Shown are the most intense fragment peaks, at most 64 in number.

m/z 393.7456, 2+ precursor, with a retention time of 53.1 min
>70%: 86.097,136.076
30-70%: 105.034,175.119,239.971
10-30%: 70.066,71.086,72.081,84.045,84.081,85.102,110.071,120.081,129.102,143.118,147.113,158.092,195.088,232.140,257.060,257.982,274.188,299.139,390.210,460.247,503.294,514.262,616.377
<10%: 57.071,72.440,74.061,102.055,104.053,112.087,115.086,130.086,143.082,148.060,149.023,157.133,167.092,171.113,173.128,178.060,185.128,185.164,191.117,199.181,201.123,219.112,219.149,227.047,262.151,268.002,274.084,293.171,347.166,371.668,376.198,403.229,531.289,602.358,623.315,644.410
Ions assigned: 175.12 y1 +R, 390.21 y3 +TN, 503.29 y4 +L, 616.38 y5 +I, 171.11 b2 +GI, 158.09 y1-NH3, 143.12 a2, 74.06 imm. T, 86.10 imm. L/I, 112.09 imm. R-NH3
Shortlist:
  GIILTNR, probability 0.25
  LGIQSLR, probability 0.15
  LGLKEAR, probability 0.10
  anything else, probability 0.50
Measured neutral mass: 785.477 Da

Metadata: The sample was obtained from Arabidopsis thaliana. The sample: material: seedlings; time: 8 days growth, 6 h biotin labelling; medium: liquid medium; extract: streptavidin-purified biotinylated proteins, on-bead trypsin digest. The protein sample was treated with trypsin for digestion. Tandem mass spectra were obtained on Q Exactive Plus.